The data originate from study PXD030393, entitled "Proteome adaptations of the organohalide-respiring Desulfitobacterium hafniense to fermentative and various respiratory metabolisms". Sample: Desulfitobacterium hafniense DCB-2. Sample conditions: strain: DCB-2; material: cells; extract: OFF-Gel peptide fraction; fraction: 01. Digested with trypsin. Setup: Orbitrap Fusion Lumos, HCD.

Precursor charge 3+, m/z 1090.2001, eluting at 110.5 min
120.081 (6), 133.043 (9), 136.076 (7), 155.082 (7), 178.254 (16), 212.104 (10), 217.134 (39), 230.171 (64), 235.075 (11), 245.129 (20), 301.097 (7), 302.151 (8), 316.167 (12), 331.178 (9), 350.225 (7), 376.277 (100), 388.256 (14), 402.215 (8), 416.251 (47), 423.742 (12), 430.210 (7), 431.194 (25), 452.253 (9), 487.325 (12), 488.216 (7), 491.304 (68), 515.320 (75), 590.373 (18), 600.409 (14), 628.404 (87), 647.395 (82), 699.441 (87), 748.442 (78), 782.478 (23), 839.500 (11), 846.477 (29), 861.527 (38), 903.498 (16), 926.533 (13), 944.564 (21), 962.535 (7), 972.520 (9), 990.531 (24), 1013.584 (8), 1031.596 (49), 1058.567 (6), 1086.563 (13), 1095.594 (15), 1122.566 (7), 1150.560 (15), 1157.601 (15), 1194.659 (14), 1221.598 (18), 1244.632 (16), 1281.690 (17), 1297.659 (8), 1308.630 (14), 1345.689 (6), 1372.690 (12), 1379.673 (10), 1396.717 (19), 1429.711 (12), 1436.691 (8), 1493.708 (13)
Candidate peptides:
#1 [+229.1629]-WVIAM[+15.9949]GSC[+57.0215]ASAGGPFADSYSM[+15.9949]LTGVDK[+229.1629] | 0.99
Modified residues: a TMT 6/10/11-plex tag on the N-terminus, oxidation on M5, carbamidomethylation on C8, oxidation on M21 and a TMT 6/10/11-plex tag on K27; Calculated mass: 3267.5656 Da; Error: +3.9 ppm; Bonds covered: 21 of 26; Protein: NADH-quinone oxidoreductase subunit B (nuoB, B8FRK6); Residues: 105-131; Organism: Desulfitobacterium hafniense; Measured neutral mass: 3267.578 Da; Order taken from the database: P14-D17, S18-Y19, S20-M21
Identified fragments:
120.081 6 immonium F
133.043 9 immonium C(cam)
136.076 7 immonium Y
155.082 7 internal GP
178.254 16 ?
212.104 10 internal GGP
217.134 39 internal PF-CO
230.171 64 cleaved tag
235.075 11 internal SM[+15.9949]
245.129 20 internal PF
301.097 7 ?
302.151 8 internal GPF
316.167 12 internal PFA
331.178 9 ?
350.225 7 ?
376.277 100 y1
388.256 14 a1
402.215 8 ?
416.251 47 b1
423.742 12 ?
430.210 7 ?
431.194 25 internal PFAD
452.253 9 ?
487.325 12 a2
488.216 7 ?
491.304 68 y2
515.320 75 b2
590.373 18 y3
600.409 14 a3
628.404 87 b3
647.395 82 y4
699.441 87 b4
748.442 78 y5
782.478 23 b5-CH4SO
839.500 11 b6-CH4SO
846.477 29 b5
861.527 38 y6
903.498 16 b6
926.533 13 b7-CH4SO
944.564 21 y7-CH4SO
962.535 7 a7
972.520 9 b7-H2O
990.531 24 b7
1013.584 8 ?
1031.596 49 y8-CH4SO
1058.567 6 ?
1086.563 13 b8-CH4SO
1095.594 15 y8
1122.566 7 a8
1150.560 15 b8
1157.601 15 b9-CH4SO
1194.659 14 y9-CH4SO
1221.598 18 b9
1244.632 16 b10-CH4SO
1281.690 17 y10-CH4SO
1297.659 8 ?
1308.630 14 b10
1345.689 6 y10
1372.690 12 b12-CH4SO
1379.673 10 b11
1396.717 19 y11-CH4SO
1429.711 12 b13-CH4SO
1436.691 8 b12
1493.708 13 b13